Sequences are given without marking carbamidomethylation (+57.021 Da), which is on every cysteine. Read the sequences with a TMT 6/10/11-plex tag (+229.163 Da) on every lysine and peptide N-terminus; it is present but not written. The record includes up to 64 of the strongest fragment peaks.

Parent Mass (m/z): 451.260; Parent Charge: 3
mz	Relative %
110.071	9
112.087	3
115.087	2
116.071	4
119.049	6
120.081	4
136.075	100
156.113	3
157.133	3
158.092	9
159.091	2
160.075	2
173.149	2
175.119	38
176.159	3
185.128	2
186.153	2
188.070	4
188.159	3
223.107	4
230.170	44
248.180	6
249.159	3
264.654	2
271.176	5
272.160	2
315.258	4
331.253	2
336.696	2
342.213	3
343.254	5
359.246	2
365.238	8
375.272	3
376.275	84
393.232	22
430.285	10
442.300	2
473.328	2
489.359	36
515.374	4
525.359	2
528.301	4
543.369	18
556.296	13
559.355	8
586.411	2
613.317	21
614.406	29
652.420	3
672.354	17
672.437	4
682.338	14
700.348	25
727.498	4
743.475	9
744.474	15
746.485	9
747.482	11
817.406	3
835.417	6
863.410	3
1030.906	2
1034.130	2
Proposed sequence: YYGSYLK (confident)
PTMs: only the fixed ones
Molecular formula: C60[13C]8H100N10[15N]2O16
Intensity explained: 59%
Bonds covered: 6 of 6
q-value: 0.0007
What each peak is: Imm-Y = 136.08 | cleaved tag = 230.17 | y1-NH3+ = 359.25 | a1+ = 365.24 | y1+ = 376.28 | b1+ = 393.23 | y2+ = 489.36 | a2+ = 528.30 | b2+ = 556.30 | b3+ = 613.32 | y3+ = 652.42 | a4+ = 672.35 | b4-H2O+ = 682.34 | b4+ = 700.35 | a5+ = 835.42 | b5+ = 863.41

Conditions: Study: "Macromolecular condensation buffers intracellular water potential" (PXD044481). Sample origin: Mus musculus. The sample: material: primary lung fibroblasts; tmt channels: control, hypoosmotic, hyperosmotic, low temperature, high temperature (duplicates) mixed in one run. Digest: trypsin. Spectra from Q Exactive, fragmentation method HCD.